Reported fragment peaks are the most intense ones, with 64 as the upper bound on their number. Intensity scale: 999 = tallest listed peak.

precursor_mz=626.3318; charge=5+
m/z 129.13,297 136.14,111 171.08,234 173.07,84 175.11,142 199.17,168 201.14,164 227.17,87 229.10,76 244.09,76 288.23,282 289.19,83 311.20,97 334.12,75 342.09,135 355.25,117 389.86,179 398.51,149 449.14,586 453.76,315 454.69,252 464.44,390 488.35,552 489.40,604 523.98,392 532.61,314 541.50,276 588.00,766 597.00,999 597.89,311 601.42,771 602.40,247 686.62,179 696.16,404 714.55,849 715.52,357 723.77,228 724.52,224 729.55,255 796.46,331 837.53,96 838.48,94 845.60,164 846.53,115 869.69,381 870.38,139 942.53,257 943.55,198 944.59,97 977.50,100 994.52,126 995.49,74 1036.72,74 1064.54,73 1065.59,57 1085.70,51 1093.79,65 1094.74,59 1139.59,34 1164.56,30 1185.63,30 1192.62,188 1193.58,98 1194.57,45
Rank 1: LRLEHEQASQPTPEKAQQNPMLLAELR
Confidence: 99%
Mods: none
Chemical formula: C134H223N41O43S
Error: -0.6 ppm
Intensity explained: 53%
Protein: Dystrobrevin beta (Dtnb, O70585)
Location: 457-483
Taxon: Mus musculus
Peak assignments:
m/z 129.13,297 [unassigned] 136.14,111 [unassigned] 171.08,234 [unassigned] 173.07,84 [unassigned] 175.11,142 [y1] 199.17,168 [unassigned] 201.14,164 [unassigned] 227.17,87 [unassigned] 229.10,76 [unassigned] 244.09,76 [unassigned] 288.23,282 [y2] 289.19,83 [unassigned] 311.20,97 [unassigned] 334.12,75 [unassigned] 342.09,135 [unassigned] 355.25,117 [a3] 389.86,179 [b6²⁺] 398.51,149 [unassigned] 449.14,586 [unassigned] 453.76,315 [b7²⁺] 454.69,252 [unassigned] 464.44,390 [unassigned] 488.35,552 [y4] 489.40,604 [b8²⁺] 523.98,392 [unassigned] 532.61,314 [unassigned] 541.50,276 [unassigned] 588.00,766 [unassigned] 597.00,999 [b10²⁺] 597.89,311 [unassigned] 601.42,771 [y5] 602.40,247 [y5+i] 686.62,179 [unassigned] 696.16,404 [b12²⁺] 714.55,849 [y6] 715.52,357 [y6+i] 723.77,228 [unassigned] 724.52,224 [unassigned] 729.55,255 [b19³⁺] 796.46,331 [unassigned] 837.53,96 [unassigned] 838.48,94 [unassigned] 845.60,164 [y7] 846.53,115 [y7+i] 869.69,381 [y15²⁺] 870.38,139 [unassigned] 942.53,257 [y8] 943.55,198 [y8+i] 944.59,97 [unassigned] 977.50,100 [b8] 994.52,126 [unassigned] 995.49,74 [unassigned] 1036.72,74 [b18²⁺] 1064.54,73 [b9] 1065.59,57 [b9+i] 1085.70,51 [unassigned] 1093.79,65 [b19²⁺] 1094.74,59 [unassigned] 1139.59,34 [unassigned] 1164.56,30 [a10] 1185.63,30 [unassigned] 1192.62,188 [b10] 1193.58,98 [b10+i] 1194.57,45 [unassigned]

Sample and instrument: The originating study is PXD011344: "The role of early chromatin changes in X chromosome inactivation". The biological source of the sample is Mus musculus. The sample: strain: TX1072 female embryonic stem cell line or derived clone; material: embryonic stem cell nuclear extract; extract: anti-FLAG immunoprecipitation, on-bead digest. Proteolysis: trypsin. Run on Orbitrap Fusion, fragmented with HCD. Expect fragment mass errors of up to 0.5 m/z.